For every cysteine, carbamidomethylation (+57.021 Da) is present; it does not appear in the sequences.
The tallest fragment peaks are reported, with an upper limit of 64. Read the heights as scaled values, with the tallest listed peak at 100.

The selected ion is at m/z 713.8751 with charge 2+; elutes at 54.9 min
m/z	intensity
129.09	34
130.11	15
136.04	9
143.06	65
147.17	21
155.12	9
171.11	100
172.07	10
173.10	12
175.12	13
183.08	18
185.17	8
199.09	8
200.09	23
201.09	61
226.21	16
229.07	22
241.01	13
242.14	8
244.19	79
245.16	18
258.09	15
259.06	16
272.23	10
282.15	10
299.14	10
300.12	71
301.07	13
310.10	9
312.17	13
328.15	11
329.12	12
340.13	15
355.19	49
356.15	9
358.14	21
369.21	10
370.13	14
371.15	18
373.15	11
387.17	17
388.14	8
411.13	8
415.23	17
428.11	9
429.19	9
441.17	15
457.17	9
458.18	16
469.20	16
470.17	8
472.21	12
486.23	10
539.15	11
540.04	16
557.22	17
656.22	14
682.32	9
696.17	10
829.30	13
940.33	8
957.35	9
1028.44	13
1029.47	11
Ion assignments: y1 147.17 | y2 244.19 | y3 373.15 | y4 472.21 | y7 829.30 | y7^2 415.23 | y8 957.35 | y9 1028.44 | b2 171.11 | b3 300.12 | y1-H2O 129.09 | y2-H2O 226.21 | y3-H2O 355.19 | y8-NH3 940.33 | b3-H2O 282.15 | a2 143.06 | a3 272.23 | a4 371.15 | y3-H2O+i 356.15
Call: VAEVAQEEVVEPK (prob. 0.99)
Mods: none; Elemental formula: C62H103N15O23; Cleavages seen: 9 of 12; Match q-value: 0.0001; Source protein: Translocation and assembly module subunit TamB (tamB, P39321); Residues: 185-197; Precursor neutral mass: 1425.736 Da; Order not shown by the fragments: V1-A2, E7-V9

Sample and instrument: Sample source (organism): Escherichia coli. Sample conditions: material: cells. Enzyme used for proteolysis: trypsin. MS instrument: Orbitrap Fusion Lumos. Fragment m/z values are accurate only to about 0.5.